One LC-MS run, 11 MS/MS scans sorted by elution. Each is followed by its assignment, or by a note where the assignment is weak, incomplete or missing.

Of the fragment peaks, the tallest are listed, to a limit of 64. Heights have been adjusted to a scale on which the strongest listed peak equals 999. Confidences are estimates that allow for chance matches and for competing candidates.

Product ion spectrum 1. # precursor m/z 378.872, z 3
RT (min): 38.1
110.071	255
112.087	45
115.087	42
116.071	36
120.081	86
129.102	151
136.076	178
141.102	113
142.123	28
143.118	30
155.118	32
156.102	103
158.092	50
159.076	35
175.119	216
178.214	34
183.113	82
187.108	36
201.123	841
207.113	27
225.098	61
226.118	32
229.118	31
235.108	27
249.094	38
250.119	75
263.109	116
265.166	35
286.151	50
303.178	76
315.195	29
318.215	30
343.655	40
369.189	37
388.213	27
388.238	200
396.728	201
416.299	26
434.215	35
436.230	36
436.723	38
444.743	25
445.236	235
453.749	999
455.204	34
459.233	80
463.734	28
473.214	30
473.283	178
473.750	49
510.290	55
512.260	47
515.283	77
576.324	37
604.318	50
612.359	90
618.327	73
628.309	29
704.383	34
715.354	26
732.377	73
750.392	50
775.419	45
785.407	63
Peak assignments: 175.119 y1+, 303.178 y2+, 473.283 y4+, 315.195 y5++, 396.728 y6++, 453.749 y7++, 510.290 y8++, 229.118 b2+, 158.092 y1-NH3+, 286.151 y2-NH3+, 612.359 y5-NH3+, 775.419 y6-NH3+, 388.213 y6-NH3++, 445.236 y7-NH3++, 201.123 a2+, 434.215 NYR internal, 112.087 immonium R-NH3, 136.076 immonium Y
Rank 1: DINYRGIQR
How sure: 99%

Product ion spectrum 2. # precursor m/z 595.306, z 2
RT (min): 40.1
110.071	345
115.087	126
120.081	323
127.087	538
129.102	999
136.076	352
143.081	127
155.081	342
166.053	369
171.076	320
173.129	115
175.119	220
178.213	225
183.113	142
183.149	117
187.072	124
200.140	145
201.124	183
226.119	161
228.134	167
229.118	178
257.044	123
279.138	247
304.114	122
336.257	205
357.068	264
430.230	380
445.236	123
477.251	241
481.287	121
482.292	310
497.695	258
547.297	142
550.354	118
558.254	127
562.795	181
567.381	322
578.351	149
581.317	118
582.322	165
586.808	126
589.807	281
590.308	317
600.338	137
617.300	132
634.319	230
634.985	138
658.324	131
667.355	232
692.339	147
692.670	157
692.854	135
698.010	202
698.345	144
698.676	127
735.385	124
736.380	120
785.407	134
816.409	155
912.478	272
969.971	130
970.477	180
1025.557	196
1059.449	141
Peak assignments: none made
Rank 1: no reliable match

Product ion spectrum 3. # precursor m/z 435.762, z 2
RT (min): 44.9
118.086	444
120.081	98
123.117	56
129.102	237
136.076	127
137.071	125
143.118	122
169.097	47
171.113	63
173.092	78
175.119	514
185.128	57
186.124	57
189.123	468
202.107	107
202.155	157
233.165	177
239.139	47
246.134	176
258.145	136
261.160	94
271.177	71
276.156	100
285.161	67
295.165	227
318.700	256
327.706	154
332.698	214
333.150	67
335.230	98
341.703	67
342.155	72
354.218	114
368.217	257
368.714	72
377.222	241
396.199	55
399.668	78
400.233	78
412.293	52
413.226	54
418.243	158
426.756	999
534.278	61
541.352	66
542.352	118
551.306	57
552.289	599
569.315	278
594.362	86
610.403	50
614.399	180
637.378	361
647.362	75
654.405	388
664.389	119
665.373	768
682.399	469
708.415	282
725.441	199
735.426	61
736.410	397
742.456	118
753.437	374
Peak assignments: 118.086 y1+, 189.123 y2+, 614.399 y6+, 742.456 y7+, 413.226 b3+, 569.315 b5+, 285.161 b5++, 682.399 b6+, 341.703 b6++, 753.437 b7+, 377.222 b7++, 171.113 y2-H2O+, 396.199 b3-NH3+, 551.306 b5-H2O+, 552.289 b5-NH3+, 276.156 b5-H2O++, 664.389 b6-H2O+, 665.373 b6-NH3+, 332.698 b6-H2O++, 735.426 b7-H2O+, 736.410 b7-NH3+, 368.217 b7-H2O++, 654.405 a6+, 725.441 a7+, 426.756 parent-H2O++, 185.128 LA internal
Rank 1: QQRVGLAV
How sure: 95%

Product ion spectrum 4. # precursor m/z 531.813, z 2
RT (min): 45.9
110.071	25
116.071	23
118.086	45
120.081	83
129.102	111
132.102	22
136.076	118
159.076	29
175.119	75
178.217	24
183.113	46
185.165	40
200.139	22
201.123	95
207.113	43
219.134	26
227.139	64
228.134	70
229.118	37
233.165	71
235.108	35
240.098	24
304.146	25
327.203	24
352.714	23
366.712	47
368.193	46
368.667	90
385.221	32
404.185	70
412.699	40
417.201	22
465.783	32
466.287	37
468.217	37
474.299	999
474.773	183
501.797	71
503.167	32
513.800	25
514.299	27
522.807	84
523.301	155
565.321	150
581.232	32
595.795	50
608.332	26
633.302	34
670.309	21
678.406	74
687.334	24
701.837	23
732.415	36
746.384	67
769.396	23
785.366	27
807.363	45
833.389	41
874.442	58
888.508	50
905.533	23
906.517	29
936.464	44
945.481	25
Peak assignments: 175.119 y1+, 565.321 y5+, 678.406 y6+, 474.299 y8++, 229.118 b2+, 385.221 b3+, 732.415 b6+, 366.712 b6++, 888.508 b8+, 465.783 y8-NH3++, 368.193 b3-NH3+, 201.123 a2+, 522.807 parent-H2O++, 523.301 parent-NH3++, 110.071 immonium H, 466.287 y8-NH3++ 13C
Rank 1: DLRIPHVGR
How sure: 95%

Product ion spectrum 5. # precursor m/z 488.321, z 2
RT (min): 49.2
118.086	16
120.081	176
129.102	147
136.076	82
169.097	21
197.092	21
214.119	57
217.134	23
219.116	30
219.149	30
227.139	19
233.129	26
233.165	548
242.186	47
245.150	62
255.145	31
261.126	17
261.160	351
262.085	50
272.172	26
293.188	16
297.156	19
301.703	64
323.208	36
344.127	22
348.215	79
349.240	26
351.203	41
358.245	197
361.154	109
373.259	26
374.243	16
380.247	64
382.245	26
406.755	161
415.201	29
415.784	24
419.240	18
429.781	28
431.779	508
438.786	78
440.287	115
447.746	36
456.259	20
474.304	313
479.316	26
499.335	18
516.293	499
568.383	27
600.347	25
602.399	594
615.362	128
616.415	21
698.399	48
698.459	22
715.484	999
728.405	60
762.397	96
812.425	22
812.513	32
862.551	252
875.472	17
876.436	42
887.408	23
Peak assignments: 118.086 y1+, 373.259 y3+, 474.304 y4+, 602.399 y5+, 301.703 y5++, 715.484 y6+, 358.245 y6++, 862.551 y7+, 431.779 y7++, 261.160 b2+, 374.243 b3+, 380.247 b6++, 429.781 b7++, 698.459 y6-NH3+, 349.240 y6-H2O++, 293.188 b5-H2O++, 233.165 a2+, 479.316 parent-H2O++, 242.186 LK internal, 499.335 LKTR internal, 120.081 immonium F
Rank 1: IFLKTRVV
How sure: 95%
Probably mixed in: VNM(+15.99)VPFPR (2+, m/z 488.26): 214.119 b2+, 272.172 y2+, 361.154 b3+, 419.240 y3+, 516.293 y4+, 615.362 y5+, 762.397 y6+, 876.436 y7+

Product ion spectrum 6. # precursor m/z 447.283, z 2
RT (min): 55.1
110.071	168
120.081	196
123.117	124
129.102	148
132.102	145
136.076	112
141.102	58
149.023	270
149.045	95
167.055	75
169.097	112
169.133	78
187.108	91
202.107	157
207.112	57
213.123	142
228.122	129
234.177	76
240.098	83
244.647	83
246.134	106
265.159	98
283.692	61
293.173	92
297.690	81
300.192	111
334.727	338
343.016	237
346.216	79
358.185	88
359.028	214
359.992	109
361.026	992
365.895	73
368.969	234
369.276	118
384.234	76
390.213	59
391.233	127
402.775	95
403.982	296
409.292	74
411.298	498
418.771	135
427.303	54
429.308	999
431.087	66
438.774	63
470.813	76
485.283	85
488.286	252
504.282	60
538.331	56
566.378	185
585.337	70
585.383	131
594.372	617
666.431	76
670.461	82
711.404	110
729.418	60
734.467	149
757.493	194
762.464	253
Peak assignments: 132.102 y1+, 300.192 y3+, 666.431 y6+, 384.234 b3+, 594.372 b5+, 297.690 b5++, 346.216 b6++, 762.464 b7+, 566.378 a5+, 734.467 a7+, 438.774 parent-NH3++
Rank 1: VQRPLPAL
How sure: 80%

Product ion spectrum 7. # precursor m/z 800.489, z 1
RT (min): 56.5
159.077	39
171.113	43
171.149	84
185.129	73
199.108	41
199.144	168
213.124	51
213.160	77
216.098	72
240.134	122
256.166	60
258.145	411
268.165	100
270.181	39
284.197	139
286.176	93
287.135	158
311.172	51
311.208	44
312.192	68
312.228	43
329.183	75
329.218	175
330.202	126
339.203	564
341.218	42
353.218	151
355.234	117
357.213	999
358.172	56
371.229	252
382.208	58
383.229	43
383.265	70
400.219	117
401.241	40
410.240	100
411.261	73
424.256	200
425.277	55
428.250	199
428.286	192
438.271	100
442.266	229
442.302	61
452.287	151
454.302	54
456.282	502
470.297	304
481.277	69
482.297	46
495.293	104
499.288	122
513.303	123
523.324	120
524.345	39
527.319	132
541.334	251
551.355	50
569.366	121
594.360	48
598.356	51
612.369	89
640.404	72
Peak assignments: 199.144 b2+, 286.176 b3+, 357.213 b4+, 456.282 b5+, 569.366 b6+, 640.404 b7+, 339.203 b4-H2O+, 438.271 b5-H2O+, 551.355 b6-H2O+, 171.149 a2+, 329.218 a4+, 428.286 a5+, 240.134 VSA-H2O internal, 256.166 IAA internal, 258.145 VSA internal, 284.197 AVI internal, 355.234 AVIA internal, 371.229 SAVI internal
Rank 1: VVSAVIAAA
How sure: 75%
Alternatives: VVGVSAVLG (15%)
More than one peptide fits the precursor and some of the fragments.

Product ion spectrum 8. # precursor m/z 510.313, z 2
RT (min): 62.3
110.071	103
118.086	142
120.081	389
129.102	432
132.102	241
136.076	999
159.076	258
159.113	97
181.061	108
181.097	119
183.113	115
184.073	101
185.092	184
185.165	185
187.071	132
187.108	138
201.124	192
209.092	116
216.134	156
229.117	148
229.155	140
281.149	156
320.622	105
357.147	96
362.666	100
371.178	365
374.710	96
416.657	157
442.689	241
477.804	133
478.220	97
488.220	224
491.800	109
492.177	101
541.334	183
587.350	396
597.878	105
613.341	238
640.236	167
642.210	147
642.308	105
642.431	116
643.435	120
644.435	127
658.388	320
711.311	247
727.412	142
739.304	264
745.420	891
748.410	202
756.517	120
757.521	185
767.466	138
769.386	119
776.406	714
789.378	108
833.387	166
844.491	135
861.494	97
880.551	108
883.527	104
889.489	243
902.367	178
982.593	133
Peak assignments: none made
Rank 1: no peptide assigned

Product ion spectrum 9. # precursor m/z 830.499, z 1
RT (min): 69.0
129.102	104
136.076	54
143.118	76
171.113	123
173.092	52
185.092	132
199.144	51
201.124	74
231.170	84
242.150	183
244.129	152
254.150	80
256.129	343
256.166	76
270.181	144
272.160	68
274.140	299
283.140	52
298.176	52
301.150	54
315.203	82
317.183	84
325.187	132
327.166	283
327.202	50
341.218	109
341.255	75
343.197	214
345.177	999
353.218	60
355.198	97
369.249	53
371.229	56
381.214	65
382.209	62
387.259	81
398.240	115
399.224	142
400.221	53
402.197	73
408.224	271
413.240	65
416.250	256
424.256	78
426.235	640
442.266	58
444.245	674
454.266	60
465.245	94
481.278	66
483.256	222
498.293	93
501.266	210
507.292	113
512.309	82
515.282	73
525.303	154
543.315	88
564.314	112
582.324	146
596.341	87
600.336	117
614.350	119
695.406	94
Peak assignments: 231.170 y2+, 387.259 y4+, 274.140 b3+, 345.177 b4+, 444.245 b5+, 543.315 b6+, 600.336 b7+, 270.181 y3-H2O+, 369.249 y4-H2O+, 327.166 b4-H2O+, 426.235 b5-H2O+, 525.303 b6-H2O+, 582.324 b7-H2O+, 695.406 b8-H2O+, 317.183 a4+, 416.250 a5+, 143.118 AV-CO internal, 171.113 AV internal, 173.092 TA internal, 199.144 VV internal, 242.150 AAV internal, 244.129 TAA internal, 256.166 VVG internal, 327.202 AVVG internal, 341.218 AAVV internal, 343.197 TAAV internal
Rank 1: TTAAVVGLV
How sure: 95%

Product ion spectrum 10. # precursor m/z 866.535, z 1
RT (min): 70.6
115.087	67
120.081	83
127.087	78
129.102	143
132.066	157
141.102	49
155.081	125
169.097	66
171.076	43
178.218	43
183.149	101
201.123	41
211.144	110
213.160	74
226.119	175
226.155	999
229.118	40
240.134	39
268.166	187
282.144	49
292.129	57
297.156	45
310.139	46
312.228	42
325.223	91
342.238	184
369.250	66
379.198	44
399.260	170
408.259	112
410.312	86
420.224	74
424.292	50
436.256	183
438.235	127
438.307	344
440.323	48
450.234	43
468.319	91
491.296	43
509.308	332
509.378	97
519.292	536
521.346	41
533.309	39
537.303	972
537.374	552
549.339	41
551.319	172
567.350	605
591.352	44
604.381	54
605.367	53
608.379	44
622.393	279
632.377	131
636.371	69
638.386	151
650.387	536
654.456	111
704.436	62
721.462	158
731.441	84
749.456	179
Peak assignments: 654.456 y6+, 310.139 b3+, 438.235 b4+, 537.303 b5+, 650.387 b6+, 749.456 b7+, 312.228 y3-H2O+, 420.224 b4-H2O+, 519.292 b5-H2O+, 632.377 b6-H2O+, 731.441 b7-H2O+, 282.144 a3+, 509.308 a5+, 622.393 a6+, 721.462 a7+, 325.223 PKV internal, 438.307 PKVL internal, 440.323 KVLV internal, 537.374 PKVLV internal
Rank 1: (-17.03)-QTPKVLVV
How sure: 95%

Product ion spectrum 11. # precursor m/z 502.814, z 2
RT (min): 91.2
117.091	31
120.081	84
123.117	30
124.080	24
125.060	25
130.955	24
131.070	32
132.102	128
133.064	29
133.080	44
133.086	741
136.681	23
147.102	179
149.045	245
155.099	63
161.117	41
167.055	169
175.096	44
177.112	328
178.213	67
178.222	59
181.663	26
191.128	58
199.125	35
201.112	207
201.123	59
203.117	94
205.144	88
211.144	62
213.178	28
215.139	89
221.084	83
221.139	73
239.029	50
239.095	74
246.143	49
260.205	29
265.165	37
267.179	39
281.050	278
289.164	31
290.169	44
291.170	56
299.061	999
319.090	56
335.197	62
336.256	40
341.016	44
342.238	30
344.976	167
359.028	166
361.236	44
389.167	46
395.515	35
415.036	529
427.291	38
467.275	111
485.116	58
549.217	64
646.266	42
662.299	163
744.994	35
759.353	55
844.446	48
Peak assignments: none made
Rank 1: unidentified

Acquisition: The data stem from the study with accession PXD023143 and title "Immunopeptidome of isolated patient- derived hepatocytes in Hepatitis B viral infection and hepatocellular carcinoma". Sample origin: Homo sapiens. No digest: the peptides were measured without adding a protease. Instrument: Orbitrap Fusion Lumos, HCD.